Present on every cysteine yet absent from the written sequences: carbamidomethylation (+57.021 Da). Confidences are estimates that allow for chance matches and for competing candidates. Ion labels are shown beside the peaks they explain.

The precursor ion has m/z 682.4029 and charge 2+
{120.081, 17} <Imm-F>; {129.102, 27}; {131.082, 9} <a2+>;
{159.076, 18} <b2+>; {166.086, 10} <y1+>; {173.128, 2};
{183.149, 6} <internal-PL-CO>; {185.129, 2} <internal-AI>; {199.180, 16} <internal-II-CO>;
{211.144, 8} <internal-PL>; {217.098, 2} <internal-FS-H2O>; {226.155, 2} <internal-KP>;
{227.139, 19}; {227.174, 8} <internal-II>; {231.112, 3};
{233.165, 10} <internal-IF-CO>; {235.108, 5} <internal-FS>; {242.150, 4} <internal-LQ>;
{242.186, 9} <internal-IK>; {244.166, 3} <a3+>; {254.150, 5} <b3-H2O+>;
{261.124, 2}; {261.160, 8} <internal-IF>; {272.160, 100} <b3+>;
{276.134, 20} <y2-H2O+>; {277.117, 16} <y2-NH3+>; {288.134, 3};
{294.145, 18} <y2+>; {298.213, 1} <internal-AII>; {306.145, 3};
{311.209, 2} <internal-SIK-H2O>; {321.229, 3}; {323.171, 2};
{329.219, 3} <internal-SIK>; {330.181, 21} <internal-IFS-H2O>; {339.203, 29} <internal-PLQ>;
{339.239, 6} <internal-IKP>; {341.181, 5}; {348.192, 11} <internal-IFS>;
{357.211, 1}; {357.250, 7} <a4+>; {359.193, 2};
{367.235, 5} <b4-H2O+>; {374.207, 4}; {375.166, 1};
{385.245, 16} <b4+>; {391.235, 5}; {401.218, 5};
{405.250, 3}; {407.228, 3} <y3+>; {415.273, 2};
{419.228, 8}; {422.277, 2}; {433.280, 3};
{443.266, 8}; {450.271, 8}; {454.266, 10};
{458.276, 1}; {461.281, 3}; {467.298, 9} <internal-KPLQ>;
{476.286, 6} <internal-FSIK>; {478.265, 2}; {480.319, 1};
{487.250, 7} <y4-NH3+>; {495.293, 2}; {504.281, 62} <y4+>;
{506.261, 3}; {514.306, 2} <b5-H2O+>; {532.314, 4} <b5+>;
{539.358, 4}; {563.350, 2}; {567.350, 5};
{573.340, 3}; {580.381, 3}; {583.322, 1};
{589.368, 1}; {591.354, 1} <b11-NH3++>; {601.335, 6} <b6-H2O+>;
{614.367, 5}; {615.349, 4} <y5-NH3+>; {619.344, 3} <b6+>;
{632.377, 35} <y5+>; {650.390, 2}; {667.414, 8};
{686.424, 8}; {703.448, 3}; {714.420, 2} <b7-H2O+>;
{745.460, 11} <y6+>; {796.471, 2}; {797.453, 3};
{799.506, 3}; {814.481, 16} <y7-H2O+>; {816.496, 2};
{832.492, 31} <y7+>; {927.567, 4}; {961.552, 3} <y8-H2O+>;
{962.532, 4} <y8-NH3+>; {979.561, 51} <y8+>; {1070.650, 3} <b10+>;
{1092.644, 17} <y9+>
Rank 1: SAIIFSIKPLQF (0.99)
Mods: none; Explained intensity: 77%; Backbone bonds with an ion: 10 of 11; Species: Homo sapiens

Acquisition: Sample from Homo sapiens. Fragmentation: HCD.